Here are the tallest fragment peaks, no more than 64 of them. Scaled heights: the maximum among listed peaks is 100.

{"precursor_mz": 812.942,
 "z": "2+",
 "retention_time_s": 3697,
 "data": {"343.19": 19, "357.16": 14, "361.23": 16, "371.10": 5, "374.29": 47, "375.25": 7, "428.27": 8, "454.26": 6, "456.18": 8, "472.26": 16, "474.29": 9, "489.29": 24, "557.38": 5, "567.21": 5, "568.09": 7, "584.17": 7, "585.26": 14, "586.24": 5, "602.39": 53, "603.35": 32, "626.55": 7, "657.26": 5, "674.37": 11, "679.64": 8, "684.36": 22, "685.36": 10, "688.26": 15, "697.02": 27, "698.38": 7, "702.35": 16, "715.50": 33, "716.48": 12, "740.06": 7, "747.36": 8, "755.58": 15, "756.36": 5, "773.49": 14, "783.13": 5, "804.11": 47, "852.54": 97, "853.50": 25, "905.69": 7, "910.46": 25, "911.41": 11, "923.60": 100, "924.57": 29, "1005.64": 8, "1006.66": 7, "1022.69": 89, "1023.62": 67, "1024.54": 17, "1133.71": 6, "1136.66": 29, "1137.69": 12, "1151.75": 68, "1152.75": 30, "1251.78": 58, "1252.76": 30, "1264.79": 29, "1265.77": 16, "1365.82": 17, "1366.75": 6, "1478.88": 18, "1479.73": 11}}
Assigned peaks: 374.29 -> y3 | 489.29 -> y4 | 602.39 -> y5 | 715.50 -> y6 | 852.54 -> y7 | 923.60 -> y8 | 1022.69 -> y9 | 1151.75 -> y10 | 1264.79 -> y11 | 697.02 -> y12^2+ | 361.23 -> b3 | 474.29 -> b4 | 702.35 -> b6 | 773.49 -> b7 | 910.46 -> b8 | 1136.66 -> b10 | 1251.78 -> b11 | 626.55 -> b11^2+ | 1365.82 -> b12 | 1478.88 -> b13 | 740.06 -> b13^2+ | 472.26 -> y4-NH3 | 698.38 -> y6-NH3 | 905.69 -> y8-H2O | 1133.71 -> y10-H2O | 343.19 -> b3-H2O | 585.26 -> b5-H2O | 684.36 -> b6-H2O | 674.37 -> a6 | 456.18 -> b4-H2O or b8^2+ | 804.11 -> p-H2O^2+ | 375.25 -> y3 13C | 716.48 -> y6 13C | 853.50 -> y7 13C | 911.41 -> b8 13C | 924.57 -> y8 13C | 1137.69 -> b10 13C | 1152.75 -> y10 13C | 1252.76 -> b11 13C | 1265.77 -> y11 13C | 1366.75 -> b12 13C | 1479.73 -> b13 13C
Peptide call: MTQLEVAHILDNLK, secure, 99%
Formula: C71H121N19O22S
Monoisotopic mass: 1623.8654 Da
Bonds covered: 12 of 13
From protein: DNA-directed RNA polymerase subunit beta' (rpoC, A0A9X5LVD1)
Neutral mass: 1623.869 Da
Order not fixed by the main ion series: M1-T2

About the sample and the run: This one is from Cutibacterium granulosum DSM 20700. Protease: trypsin. Recorded with CID fragmentation (instrument: Orbitrap Fusion Lumos). Low-resolution MS/MS; allow 0.5 m/z on fragment masses.